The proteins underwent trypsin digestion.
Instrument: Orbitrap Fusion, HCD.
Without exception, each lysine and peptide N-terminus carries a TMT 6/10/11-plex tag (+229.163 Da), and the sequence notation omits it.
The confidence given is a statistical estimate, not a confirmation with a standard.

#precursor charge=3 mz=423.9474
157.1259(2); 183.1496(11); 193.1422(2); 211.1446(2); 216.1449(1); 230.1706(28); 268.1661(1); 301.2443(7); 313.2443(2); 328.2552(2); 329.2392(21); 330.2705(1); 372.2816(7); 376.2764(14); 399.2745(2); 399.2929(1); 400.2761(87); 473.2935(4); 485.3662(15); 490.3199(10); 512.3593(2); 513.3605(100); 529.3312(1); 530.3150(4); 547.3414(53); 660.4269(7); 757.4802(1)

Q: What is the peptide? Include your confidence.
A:
1. VAIPIGNK, 0.99

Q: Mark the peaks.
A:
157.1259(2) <none>; 183.1496(11) <internal IP-CO>; 193.1422(2) <none>; 211.1446(2) <internal IP>; 216.1449(1) <none>; 230.1706(28) <tag ion>; 268.1661(1) <internal PIG>; 301.2443(7) <a1>; 313.2443(2) <none>; 328.2552(2) <none>; 329.2392(21) <b1>; 330.2705(1) <none>; 372.2816(7) <a2>; 376.2764(14) <y1>; 399.2745(2) <none>; 399.2929(1) <none>; 400.2761(87) <b2>; 473.2935(4) <y2-NH3>; 485.3662(15) <a3>; 490.3199(10) <y2>; 512.3593(2) <none>; 513.3605(100) <b3>; 529.3312(1) <y3-H2O>; 530.3150(4) <y3-NH3>; 547.3414(53) <y3>; 660.4269(7) <y4>; 757.4802(1) <y5>